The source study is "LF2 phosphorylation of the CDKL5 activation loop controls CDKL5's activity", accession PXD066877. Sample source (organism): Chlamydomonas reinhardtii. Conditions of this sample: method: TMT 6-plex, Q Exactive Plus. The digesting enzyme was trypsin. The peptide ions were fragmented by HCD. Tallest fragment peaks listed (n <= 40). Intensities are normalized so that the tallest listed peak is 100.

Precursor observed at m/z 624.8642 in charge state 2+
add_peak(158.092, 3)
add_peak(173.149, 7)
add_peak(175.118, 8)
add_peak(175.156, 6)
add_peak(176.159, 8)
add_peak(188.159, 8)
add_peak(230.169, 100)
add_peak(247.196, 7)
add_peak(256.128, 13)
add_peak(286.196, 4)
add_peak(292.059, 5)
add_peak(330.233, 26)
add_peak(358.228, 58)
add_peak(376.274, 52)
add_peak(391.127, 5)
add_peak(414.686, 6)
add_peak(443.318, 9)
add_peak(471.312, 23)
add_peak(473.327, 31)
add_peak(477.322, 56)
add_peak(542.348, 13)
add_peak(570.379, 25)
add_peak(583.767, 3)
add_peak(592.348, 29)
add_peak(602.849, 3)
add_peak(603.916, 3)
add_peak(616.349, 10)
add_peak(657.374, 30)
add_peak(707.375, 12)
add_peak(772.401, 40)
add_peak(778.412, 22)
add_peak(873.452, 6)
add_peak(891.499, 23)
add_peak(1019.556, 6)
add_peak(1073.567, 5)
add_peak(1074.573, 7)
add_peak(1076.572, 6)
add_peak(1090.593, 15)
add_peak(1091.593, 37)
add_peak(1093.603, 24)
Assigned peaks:
376.274  y1 +K[TMT6plex]
477.322  y2 +T
592.348  y3 +D
707.375  y4 +D
778.412  y5 +A
891.499  y6 +L
358.228  b1 +[TMT6plex]-Q
471.312  b2 +L
542.348  b3 +A
657.374  b4 +D
772.401  b5 +D
873.452  b6 +T
330.233  a1
443.318  a2
616.349  precursor-NH3++
230.169  cleaved tag
Best hit: [TMT6plex]-QLADDTK[TMT6plex] 0.99
PTMs: a TMT 6/10/11-plex tag on the N-terminus and a TMT 6/10/11-plex tag on K7
Formula: C48[13C]8H95N11[15N]2O18
Theoretical neutral mass: 1247.7127 Da
Precursor error: +0.9 ppm
Explained intensity: 68%
Cleavages seen: 6 of 6
Residues the ladder does not order: none